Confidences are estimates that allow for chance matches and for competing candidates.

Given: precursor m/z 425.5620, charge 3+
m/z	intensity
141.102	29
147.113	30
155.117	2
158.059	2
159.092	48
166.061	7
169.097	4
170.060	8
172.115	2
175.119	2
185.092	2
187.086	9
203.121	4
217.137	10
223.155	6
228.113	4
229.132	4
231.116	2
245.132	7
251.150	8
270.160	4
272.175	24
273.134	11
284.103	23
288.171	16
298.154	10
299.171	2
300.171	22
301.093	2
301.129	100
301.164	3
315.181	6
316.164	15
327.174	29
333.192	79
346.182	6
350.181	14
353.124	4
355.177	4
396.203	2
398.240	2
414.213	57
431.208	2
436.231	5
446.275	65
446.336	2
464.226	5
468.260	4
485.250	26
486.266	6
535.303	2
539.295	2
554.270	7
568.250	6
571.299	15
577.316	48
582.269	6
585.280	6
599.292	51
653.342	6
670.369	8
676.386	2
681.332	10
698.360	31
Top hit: YHIANVMLWK
Conf.: 0.85
Also possible: YHIANVMIWK - 0.10
PTMs: none | Chemical formula: C61H91N15O13S | Monoisotopic mass: 1273.6641 Da | Error: +0.0 ppm | Share of listed intensity explained: 75% | Precursor neutral mass: 1273.664 Da | Order not shown by the fragments: Y1-H2
What each peak is, taking the likeliest candidate: 147.113 is y1, 159.092 is Imm-W, 203.121 is internal VM-28, 217.137 is internal ML-28, 223.155 is internal HI-28, 231.116 is internal VM, 245.132 is internal ML, 251.150 is internal HI, 272.175 is internal LW-28, 273.134 is a2, 299.171 is internal IAN, 300.171 is internal LW, 301.129 is b2, 315.181 is y2-18, 316.164 is y2-17, 333.192 is y2, 396.203 is b3-18, 398.240 is internal IANV, 414.213 is b3, 431.208 is internal MLW, 436.231 is internal HIAN, 446.275 is y3, 485.250 is b4, 571.299 is a5, 577.316 is y4, 582.269 is b5-17, 599.292 is b5, 670.369 is a6, 676.386 is y5, 681.332 is b6-17, 698.360 is b6

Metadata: Conditions of this sample: organism: Bdellovibrio bacteriovorus; material: cells; extract: whole cell extract; method: Q Exactive, HCD, 120 min gradient. Protein cleavage by trypsin. Which fragmentation method? HCD.